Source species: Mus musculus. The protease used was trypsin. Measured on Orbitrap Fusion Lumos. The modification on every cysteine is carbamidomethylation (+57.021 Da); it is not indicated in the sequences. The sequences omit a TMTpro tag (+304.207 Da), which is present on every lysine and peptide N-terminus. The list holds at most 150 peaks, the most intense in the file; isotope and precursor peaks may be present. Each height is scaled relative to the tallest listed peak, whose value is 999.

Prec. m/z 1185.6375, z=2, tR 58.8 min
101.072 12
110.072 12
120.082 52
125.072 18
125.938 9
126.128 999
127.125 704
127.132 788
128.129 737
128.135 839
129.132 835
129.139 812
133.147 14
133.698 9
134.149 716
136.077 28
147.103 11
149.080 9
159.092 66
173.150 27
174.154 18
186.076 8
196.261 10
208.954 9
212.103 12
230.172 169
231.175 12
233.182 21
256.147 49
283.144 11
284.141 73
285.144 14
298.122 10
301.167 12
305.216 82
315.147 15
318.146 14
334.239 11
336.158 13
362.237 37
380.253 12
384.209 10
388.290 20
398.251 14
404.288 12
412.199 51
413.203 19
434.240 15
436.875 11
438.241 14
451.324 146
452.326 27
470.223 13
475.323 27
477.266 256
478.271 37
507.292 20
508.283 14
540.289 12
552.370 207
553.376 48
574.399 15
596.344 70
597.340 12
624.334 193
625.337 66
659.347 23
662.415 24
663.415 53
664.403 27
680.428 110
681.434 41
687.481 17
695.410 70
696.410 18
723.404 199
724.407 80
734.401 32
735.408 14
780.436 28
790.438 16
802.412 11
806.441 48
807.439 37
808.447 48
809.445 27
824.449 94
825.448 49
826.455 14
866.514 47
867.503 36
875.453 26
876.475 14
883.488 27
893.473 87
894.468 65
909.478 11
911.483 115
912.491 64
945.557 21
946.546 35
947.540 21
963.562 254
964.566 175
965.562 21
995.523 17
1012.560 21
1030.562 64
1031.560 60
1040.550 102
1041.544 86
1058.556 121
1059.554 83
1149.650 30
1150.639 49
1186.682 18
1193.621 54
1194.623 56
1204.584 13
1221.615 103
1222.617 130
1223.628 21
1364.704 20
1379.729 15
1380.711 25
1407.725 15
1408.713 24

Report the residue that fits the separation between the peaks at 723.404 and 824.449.
The distance between the peaks is 101.045, which fits the residue mass of threonine (T), 101.048.

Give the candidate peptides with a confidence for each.
- GDFVTSFYWPWQTK - 0.90

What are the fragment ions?
451.32 → y1
552.37 → y2
680.43 → y3
866.51 → y4
963.56 → y5
1149.65 → y6
362.24 → b1
477.27 → b2
624.33 → b3
723.40 → b4
824.45 → b5
911.48 → b6
1058.56 → b7
1221.62 → b8
662.42 → y3-H2O
945.56 → y5-H2O
946.55 → y5-NH3
806.44 → b5-H2O
893.47 → b6-H2O
1040.55 → b7-H2O
334.24 → a1
596.34 → a3
695.41 → a4
883.49 → a6
1030.56 → a7
1193.62 → a8
256.15 → int. WP-CO
284.14 → int. WP
315.15 → int. WQ
318.15 → int. TSF-H2O
336.16 → int. TSF
412.20 → int. PWQ
470.22 → int. WPW
101.07 → Imm-Q
120.08 → Imm-F
136.08 → Imm-Y
159.09 → Imm-W
305.22 → cleaved tag
126.13 → tag reporter
127.13 → tag reporter
127.13 → tag reporter
128.13 → tag reporter
128.14 → tag reporter
129.13 → tag reporter
129.14 → tag reporter
133.15 → tag reporter
134.15 → tag reporter
285.14 → int. WP isotope
413.20 → int. PWQ isotope
452.33 → y1 isotope
478.27 → b2 isotope
553.38 → y2 isotope
625.34 → b3 isotope
681.43 → y3 isotope
696.41 → a4 isotope
724.41 → b4 isotope
807.44 → b5-H2O isotope
825.45 → b5 isotope
826.46 → b5 2nd isotope
912.49 → b6 isotope
964.57 → y5 isotope
965.56 → y5 2nd isotope
1031.56 → a7 isotope
1059.55 → b7 isotope
1194.62 → a8 isotope
1222.62 → b8 isotope
1223.63 → b8 2nd isotope

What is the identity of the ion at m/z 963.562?
m/z 963.562: y5, the last 5 residues (PWQTK), charge 1+.